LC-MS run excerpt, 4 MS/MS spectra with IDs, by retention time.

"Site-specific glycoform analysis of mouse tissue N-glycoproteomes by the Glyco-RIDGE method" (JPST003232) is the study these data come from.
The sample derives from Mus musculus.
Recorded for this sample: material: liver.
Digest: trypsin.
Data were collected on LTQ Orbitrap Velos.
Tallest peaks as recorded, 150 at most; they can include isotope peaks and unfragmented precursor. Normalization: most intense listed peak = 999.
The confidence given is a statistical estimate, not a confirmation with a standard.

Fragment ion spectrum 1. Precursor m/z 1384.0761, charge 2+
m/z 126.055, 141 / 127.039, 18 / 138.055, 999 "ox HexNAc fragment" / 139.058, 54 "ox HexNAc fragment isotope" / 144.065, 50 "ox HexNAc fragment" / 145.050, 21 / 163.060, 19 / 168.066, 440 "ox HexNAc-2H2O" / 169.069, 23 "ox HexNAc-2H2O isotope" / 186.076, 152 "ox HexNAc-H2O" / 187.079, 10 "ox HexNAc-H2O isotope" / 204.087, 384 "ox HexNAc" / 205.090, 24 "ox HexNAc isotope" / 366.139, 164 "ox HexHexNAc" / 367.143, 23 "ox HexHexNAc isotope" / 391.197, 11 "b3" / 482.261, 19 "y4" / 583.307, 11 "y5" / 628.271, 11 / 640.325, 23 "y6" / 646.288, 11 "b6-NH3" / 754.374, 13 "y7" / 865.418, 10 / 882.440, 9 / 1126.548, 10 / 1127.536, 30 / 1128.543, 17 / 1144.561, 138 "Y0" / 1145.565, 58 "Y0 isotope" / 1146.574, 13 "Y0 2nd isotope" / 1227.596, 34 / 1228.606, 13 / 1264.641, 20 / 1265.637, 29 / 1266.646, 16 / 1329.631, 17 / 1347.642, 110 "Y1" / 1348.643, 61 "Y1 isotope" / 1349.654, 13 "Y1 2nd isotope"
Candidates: {"YVQN(+1622.58)GTYTAK": 0.90}

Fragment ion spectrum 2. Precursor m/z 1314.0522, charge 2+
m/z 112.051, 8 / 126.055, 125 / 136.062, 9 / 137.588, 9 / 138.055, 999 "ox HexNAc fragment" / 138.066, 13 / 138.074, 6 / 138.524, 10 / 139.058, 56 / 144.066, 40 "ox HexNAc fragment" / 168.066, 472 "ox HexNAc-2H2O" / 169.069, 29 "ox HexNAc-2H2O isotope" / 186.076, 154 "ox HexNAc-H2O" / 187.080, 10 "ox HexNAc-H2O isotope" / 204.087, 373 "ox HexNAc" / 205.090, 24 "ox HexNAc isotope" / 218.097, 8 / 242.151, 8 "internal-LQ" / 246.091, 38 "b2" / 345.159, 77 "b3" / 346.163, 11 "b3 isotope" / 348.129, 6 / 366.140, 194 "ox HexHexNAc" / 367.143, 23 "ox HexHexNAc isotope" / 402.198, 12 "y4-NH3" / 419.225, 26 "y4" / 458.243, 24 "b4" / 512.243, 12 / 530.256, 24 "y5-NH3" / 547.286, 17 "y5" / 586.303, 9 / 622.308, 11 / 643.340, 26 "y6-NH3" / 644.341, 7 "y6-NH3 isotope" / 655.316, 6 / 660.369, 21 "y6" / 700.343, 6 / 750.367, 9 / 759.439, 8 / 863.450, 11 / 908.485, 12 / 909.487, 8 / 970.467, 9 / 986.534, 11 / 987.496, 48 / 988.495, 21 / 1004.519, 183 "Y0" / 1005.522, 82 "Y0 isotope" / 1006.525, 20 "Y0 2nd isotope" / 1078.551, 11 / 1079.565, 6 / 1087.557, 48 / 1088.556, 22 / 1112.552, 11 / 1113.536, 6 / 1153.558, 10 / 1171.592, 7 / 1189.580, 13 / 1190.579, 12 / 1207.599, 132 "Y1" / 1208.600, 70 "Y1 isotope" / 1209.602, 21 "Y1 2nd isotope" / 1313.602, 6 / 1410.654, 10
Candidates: {"NMVLQN(+1622.58)GTK": 0.90}

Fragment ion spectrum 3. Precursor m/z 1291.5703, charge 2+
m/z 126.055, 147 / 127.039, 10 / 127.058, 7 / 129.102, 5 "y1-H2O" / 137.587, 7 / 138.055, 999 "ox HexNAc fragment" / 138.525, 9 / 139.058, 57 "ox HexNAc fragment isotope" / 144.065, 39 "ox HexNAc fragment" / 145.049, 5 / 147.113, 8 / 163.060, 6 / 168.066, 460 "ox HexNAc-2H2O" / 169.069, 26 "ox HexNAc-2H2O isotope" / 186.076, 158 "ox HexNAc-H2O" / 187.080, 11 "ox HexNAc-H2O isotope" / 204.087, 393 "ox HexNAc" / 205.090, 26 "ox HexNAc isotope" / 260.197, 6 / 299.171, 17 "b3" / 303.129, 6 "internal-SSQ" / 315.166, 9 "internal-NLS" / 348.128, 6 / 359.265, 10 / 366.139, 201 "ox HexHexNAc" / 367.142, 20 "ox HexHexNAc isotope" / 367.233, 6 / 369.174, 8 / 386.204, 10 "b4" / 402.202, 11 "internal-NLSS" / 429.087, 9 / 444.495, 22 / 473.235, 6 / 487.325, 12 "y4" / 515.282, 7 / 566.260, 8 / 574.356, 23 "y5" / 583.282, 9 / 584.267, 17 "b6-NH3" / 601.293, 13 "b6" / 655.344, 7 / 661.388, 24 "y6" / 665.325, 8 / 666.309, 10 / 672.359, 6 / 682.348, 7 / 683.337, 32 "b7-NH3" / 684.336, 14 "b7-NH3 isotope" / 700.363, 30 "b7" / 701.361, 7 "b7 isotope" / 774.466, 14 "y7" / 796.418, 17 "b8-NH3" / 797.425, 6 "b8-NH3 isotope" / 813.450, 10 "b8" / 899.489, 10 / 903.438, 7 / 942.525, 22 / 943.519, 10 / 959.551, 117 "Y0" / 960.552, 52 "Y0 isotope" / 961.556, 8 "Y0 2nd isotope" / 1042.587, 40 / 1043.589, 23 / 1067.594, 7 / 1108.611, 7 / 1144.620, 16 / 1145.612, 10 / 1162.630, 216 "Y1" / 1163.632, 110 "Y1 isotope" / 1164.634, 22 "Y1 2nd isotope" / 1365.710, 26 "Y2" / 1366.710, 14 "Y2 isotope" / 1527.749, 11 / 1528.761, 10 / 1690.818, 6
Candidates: {"AN(+1622.58)LSSQVLK": 0.90}

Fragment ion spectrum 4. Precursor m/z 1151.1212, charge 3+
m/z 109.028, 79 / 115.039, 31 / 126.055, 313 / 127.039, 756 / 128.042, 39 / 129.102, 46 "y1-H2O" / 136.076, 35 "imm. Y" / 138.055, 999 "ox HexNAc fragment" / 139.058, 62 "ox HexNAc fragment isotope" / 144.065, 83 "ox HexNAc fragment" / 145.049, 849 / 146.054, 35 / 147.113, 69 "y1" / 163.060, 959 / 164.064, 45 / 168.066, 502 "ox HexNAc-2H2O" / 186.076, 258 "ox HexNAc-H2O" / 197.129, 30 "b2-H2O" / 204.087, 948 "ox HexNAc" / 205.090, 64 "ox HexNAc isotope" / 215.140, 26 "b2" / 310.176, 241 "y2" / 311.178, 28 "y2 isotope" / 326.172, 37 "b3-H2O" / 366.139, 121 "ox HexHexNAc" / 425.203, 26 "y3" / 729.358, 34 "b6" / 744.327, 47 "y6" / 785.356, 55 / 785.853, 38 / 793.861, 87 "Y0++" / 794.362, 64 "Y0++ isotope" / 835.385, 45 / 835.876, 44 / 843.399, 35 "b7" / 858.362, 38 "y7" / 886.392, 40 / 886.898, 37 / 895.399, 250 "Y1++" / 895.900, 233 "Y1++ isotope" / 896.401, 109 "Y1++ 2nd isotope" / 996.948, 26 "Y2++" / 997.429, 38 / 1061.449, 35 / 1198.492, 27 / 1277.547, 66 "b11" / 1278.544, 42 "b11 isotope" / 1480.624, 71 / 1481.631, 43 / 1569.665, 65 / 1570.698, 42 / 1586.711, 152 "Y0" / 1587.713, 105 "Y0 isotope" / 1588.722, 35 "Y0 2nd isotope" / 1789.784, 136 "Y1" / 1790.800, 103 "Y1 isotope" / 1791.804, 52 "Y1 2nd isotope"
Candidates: {"LTEFTHN(+1864.63)STMDYK": 0.90}